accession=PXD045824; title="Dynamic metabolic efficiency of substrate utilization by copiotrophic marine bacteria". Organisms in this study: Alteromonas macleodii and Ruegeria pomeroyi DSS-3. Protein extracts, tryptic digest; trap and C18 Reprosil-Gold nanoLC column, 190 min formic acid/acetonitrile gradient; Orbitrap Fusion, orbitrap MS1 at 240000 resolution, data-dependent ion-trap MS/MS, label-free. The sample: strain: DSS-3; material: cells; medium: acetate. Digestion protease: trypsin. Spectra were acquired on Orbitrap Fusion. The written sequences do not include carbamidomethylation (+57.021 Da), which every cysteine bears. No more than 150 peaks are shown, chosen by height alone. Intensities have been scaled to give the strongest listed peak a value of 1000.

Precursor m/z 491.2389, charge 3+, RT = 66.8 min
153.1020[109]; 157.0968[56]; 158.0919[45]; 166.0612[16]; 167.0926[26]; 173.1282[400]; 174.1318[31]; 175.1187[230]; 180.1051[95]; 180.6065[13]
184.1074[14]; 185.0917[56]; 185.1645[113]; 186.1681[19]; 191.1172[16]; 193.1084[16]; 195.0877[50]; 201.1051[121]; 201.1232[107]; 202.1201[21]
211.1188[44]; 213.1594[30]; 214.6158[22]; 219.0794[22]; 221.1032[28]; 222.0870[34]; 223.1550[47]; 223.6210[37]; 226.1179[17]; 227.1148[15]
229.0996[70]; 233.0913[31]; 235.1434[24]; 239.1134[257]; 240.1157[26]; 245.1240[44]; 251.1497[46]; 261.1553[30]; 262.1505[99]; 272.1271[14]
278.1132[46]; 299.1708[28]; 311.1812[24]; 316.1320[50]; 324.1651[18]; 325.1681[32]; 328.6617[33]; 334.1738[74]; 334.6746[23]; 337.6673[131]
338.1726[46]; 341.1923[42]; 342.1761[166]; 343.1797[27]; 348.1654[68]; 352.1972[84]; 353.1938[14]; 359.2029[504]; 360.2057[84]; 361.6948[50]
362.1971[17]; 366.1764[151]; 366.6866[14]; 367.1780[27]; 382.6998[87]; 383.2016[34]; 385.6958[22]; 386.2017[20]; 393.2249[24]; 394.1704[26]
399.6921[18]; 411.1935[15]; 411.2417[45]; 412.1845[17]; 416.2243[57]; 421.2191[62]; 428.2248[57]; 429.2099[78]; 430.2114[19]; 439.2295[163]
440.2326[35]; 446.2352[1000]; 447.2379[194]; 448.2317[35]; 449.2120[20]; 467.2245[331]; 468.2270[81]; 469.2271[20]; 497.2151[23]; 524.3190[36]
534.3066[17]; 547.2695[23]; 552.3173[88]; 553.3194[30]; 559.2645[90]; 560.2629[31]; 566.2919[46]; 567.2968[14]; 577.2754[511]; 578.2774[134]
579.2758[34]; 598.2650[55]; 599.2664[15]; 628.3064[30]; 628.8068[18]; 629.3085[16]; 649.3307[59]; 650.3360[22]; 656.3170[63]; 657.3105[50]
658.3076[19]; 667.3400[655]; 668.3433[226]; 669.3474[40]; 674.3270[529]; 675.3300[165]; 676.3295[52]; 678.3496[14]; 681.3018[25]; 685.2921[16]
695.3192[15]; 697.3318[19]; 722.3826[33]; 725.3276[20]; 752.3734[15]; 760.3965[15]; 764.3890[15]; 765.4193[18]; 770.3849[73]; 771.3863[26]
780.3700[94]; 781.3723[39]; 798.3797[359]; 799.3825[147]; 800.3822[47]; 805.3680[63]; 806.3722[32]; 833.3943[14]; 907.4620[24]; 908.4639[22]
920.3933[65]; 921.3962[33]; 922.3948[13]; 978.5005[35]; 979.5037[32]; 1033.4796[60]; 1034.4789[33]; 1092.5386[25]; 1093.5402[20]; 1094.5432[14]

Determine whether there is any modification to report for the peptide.
Modifications to report: none.

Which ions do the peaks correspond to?
y1 +R at 175.1187 | y2 +S at 262.1505 | y3 +P at 359.2029 | y3^2 at 180.1051 | y4 +S at 446.2352 | y4^2 at 223.6210 | y5 +M at 577.2754 | y6 +P at 674.3270 | y6^2 at 337.6673 | y7 +M at 805.3680 | y8 +D at 920.3933 | y9 +I at 1033.4796 | b2 +TV at 201.1232 | b4 +TH at 439.2295 | b5 +I at 552.3173 | b6 +D at 667.3400 | b6^2 at 334.1738 | b7 +M at 798.3797 | b7^2 at 399.6921 | y1-NH3 at 158.0919 | y2-NH3 at 245.1240 | y3-H2O at 341.1923 | y3-NH3 at 342.1761 | y4-H2O at 428.2248 | y4-NH3 at 429.2099 | y4-H2O^2 at 214.6158 | y5-H2O at 559.2645 | y6-H2O at 656.3170 | y6-H2O^2 at 328.6617 | b4-H2O at 421.2191 | b5-H2O at 534.3066 | b6-H2O at 649.3307 | b6-H2O^2 at 325.1681 | b7-H2O at 780.3700 | a2 at 173.1282 | a5 at 524.3190 | a7 at 770.3849 | internal SP-CO at 157.0968 | internal SP at 185.0917 | internal MP-CO at 201.1051 | internal TH-CO at 211.1188 | internal MS at 219.0794 | internal TH-H2O at 221.1032 | internal HI-CO at 223.1550 | internal MP at 229.0996 | internal TH at 239.1134 | internal HI at 251.1497 | internal PMS at 316.1320 | internal THI at 352.1972 | internal HID at 366.1764 | internal THID at 467.2245 | internal HIDM at 497.2151 | a2 iso1 at 174.1318 | y3^2 iso1 at 180.6065 | internal TH iso1 at 240.1157 | b6^2 iso1 at 334.6746 | y6^2 iso1 at 338.1726 | y3-NH3 iso1 at 343.1797 | y3 iso1 at 360.2057 | internal HID iso1 at 367.1780 | y4-NH3 iso1 at 430.2114 | b4 iso1 at 440.2326 | y4 iso1 at 447.2379 | internal THID iso1 at 468.2270 | internal THID iso2 at 469.2271 | b5 iso1 at 553.3194 | y5-H2O iso1 at 560.2629 | y5 iso1 at 578.2774 | y5 iso2 at 579.2758 | b6-H2O iso1 at 650.3360 | b6 iso1 at 668.3433 | b6 iso2 at 669.3474 | y6 iso1 at 675.3300 | y6 iso2 at 676.3295 | a7 iso1 at 771.3863 | b7-H2O iso1 at 781.3723 | b7 iso1 at 799.3825 | b7 iso2 at 800.3822 | y7 iso1 at 806.3722 | y8 iso1 at 921.3962 | y8 iso2 at 922.3948 | y9 iso1 at 1034.4789

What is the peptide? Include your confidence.
TVTHIDMPMSPSR, 0.99
Probably co-isolated: IVYNAFDRVENK (3+, m/z 489.92): b2 at 213.1594 | y2 at 261.1553 | y6 at 760.3965 | y7 at 907.4620 | y8 at 978.5005 | b8 at 979.5037 | y9 at 1092.5386